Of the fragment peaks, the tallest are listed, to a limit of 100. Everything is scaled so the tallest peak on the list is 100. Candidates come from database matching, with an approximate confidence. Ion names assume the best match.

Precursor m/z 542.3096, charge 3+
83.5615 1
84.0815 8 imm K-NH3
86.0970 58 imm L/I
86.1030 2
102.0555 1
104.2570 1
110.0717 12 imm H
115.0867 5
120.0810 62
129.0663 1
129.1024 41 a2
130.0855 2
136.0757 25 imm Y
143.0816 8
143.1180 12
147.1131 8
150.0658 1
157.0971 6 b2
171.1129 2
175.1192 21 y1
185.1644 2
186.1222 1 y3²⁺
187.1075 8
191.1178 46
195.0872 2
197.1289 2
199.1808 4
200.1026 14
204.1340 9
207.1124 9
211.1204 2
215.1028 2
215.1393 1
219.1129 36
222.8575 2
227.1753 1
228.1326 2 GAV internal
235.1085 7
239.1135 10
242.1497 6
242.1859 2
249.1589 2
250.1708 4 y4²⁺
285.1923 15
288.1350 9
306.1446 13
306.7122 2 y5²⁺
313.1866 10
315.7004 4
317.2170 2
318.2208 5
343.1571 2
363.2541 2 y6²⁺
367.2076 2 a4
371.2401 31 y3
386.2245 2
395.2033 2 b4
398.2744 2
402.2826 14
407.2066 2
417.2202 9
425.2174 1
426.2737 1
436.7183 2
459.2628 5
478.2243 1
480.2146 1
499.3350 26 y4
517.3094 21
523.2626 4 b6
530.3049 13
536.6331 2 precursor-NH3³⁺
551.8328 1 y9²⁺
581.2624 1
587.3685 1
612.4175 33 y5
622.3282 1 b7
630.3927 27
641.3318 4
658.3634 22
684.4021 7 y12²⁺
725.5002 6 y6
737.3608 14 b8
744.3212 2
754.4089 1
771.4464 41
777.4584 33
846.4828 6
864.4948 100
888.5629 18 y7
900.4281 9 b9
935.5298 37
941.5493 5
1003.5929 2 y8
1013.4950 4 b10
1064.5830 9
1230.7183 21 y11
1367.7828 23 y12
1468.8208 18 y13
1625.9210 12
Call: GVTHGAVDYLIKPVR
Estimated confidence: almost certain, 99%
Precursor mass error: -1.7 ppm | Explained intensity: 36% | Bonds covered: 11 of 14 | Precursor neutral mass: 1623.907 Da | Order taken from the database: G1-V2, G5-A6, P13-V14

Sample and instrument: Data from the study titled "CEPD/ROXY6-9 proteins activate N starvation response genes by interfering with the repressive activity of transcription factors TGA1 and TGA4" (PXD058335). Sample source (organism): Arabidopsis thaliana. Sample conditions: strain: Col-0; material: root; treatment: biotin 150 µM, 1 h; extract: streptavidin pull-down of biotinylated proteins. Proteolysis: trypsin. Instrument = Q Exactive HF. The peak lists were processed by MaxQuant, which moves fragments of known charge to their 1+ m/z.